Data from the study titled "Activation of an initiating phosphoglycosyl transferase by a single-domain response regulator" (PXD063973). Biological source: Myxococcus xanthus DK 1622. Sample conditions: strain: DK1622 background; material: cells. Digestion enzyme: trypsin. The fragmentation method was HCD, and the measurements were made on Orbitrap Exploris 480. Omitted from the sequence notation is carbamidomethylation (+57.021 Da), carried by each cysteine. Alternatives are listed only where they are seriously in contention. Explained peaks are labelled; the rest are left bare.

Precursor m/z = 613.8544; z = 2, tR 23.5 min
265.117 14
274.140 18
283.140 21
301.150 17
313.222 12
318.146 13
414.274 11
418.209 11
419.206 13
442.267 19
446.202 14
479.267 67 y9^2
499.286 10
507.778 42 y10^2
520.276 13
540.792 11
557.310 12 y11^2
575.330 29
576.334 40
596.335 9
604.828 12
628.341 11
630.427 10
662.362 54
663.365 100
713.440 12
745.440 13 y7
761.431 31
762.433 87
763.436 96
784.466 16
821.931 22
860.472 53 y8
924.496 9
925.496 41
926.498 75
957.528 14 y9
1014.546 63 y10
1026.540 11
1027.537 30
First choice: LVGPN[+0.9840]DATVLVK (very strong)
Mass error: +2.0 ppm | Intensity explained: 23% | Cleavages seen: 5 of 11 | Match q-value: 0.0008 | Organism: Myxococcus xanthus | Observed mass: 1225.694 Da | Residues the ladder does not order: D6-K12